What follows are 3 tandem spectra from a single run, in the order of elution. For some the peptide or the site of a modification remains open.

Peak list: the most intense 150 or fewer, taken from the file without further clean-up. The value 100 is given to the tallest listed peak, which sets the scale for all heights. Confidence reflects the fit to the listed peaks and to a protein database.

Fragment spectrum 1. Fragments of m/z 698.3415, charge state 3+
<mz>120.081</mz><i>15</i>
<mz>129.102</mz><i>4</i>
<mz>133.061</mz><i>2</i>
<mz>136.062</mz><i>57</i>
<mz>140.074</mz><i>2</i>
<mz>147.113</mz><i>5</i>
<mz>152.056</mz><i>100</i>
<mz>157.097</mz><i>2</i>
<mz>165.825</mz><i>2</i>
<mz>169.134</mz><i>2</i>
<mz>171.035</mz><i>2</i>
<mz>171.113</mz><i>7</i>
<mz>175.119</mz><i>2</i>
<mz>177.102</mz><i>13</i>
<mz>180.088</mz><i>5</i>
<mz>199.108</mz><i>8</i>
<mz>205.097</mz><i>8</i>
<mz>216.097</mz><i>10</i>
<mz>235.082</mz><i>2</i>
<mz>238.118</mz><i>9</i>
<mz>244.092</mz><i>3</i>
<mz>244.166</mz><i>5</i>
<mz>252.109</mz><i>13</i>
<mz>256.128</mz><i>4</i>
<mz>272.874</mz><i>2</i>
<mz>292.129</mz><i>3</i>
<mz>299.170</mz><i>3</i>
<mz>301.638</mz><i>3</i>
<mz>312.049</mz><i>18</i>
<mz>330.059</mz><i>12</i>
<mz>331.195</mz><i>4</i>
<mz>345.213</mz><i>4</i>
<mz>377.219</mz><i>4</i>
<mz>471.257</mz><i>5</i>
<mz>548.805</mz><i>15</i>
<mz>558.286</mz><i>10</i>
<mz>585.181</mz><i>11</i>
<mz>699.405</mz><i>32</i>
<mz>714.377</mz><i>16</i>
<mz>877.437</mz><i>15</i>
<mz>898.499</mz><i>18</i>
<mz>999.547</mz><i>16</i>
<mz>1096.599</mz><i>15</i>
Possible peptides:
1) NHS(ph)PSPPVTPTGAAPSLASPK (65%)
2) NHSPS(ph)PPVTPTGAAPSLASPK (25%)
Peak labels, assuming the first:
y1-H2O	129.102
y1	147.113
y3-H2O(2+)	157.097
b2-NH3	235.082
PTG-H2O internal	238.118
y2	244.166
b2	252.109
PTG internal	256.128
b6-H3PO4(2+)	301.638
y3	331.195
y12(2+)	548.805
b5-H2O	585.181
y10	898.499
y11	999.547
y12	1096.599

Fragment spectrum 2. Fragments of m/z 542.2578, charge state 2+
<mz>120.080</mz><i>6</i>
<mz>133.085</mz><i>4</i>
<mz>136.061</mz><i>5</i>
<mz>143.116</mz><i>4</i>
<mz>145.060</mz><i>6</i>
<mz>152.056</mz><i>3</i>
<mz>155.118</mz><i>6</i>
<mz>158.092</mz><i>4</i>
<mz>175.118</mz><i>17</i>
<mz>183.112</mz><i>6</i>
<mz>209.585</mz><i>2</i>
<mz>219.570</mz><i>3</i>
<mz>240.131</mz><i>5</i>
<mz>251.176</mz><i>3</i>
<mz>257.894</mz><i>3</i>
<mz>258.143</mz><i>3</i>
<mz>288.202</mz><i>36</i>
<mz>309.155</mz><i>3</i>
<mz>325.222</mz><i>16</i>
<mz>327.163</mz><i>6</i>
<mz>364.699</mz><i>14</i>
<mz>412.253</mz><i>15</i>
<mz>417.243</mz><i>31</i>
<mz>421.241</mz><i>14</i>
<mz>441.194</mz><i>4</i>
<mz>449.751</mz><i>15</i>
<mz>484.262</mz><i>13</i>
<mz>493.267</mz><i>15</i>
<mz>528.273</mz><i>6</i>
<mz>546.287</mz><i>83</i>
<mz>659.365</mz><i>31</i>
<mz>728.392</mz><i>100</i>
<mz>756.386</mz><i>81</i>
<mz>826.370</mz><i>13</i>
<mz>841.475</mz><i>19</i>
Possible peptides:
1) SGLS(ph)LEELR (99%)
Peak labels:
b2	145.060
y1-NH3	158.092
y1	175.118
b3-H2O	240.131
b3	258.143
y2	288.202
b4-H3PO4	327.163
y6-H3PO4(2+)	364.699
y3	417.243
y7-H3PO4(2+)	421.241
y8-H3PO4(2+)	449.751
precursor-H3PO4(2+)	493.267
y4-H2O	528.273
y4	546.287
y5	659.365
y6-H3PO4	728.392
y6	826.370
y7-H3PO4	841.475

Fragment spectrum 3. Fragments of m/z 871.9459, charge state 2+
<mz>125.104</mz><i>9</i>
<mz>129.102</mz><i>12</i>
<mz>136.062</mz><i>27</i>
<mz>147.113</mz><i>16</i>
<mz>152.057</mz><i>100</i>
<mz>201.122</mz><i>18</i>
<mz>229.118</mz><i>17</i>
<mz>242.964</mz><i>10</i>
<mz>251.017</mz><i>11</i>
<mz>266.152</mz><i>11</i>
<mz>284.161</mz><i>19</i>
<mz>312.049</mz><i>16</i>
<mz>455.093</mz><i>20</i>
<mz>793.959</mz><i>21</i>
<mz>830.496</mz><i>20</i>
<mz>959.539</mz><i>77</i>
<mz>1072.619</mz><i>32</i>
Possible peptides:
1) LST(ph)STTIENIEITIK (40%)
2) LSTS(ph)TTIENIEITIK (20%)
3) LSTST(ph)TIENIEITIK (20%)
Peak labels, assuming the first:
y1-H2O	129.102
y1	147.113
b2	201.122
b3-H3PO4	284.161
y7	830.496
y8	959.539
y9	1072.619

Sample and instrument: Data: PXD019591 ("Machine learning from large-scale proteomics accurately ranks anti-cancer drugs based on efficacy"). Source species: Homo sapiens. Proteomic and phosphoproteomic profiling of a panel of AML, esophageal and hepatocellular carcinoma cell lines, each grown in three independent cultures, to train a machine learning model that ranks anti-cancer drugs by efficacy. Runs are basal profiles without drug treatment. Experimental condition: material: cancer cell line. The protease here was trypsin. The instrument was Q Exactive Plus.